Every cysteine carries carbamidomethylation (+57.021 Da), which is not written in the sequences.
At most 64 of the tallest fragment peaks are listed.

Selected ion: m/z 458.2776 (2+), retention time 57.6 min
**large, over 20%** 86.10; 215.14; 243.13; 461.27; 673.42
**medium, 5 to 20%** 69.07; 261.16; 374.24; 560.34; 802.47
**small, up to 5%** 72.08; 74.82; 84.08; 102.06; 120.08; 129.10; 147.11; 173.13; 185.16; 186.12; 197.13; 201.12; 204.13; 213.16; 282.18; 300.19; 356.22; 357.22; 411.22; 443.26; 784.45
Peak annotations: 147.11 [y_1 +K]; 204.13 [y_2 +G]; 261.16 [y_3 +G]; 374.24 [y_4 +L]; 461.27 [y_5 +S]; 560.34 [y_6 +V]; 673.42 [y_7 +L]; 802.47 [y_8 +E]; 243.13 [b_2 +IE]; 356.22 [b_3 +L]; 129.10 [y_1-H2O]; 186.12 [y_2-H2O]; 357.22 [y_4-NH3]; 443.26 [y_5-H2O]; 784.45 [y_8-H2O]; 215.14 [a_2]; 173.13 [int(SL-CO)]; 185.16 [int(LV-CO)]; 201.12 [int(SL)]; 213.16 [int(LV)]; 282.18 [int(LVS-H2O)]; 300.19 [int(LVS)]; 72.08 [immonium V]; 84.08 [immonium K-NH3]; 86.10 [immonium L/I]; 102.06 [immonium E]
Plausible peptides:
* IELVSLGGK [99%]
Mods: none
Calculated monoisotopic mass: 914.5437 Da
Explained intensity: 97%
Cleavages seen: 8 of 8
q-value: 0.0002
From protein: Peptidyl-prolyl cis-trans isomerase (PBR_0549, D8DZT4)
Observed mass: 914.541 Da

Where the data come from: The sample was taken from Segatella baroniae B14. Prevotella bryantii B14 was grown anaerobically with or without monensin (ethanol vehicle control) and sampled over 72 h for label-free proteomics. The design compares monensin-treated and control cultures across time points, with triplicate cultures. Conditions of this sample: strain: B14; material: cells; medium: M2-B. Protease for the digest: trypsin. MS instrument: Q Exactive HF | fragmentation: HCD.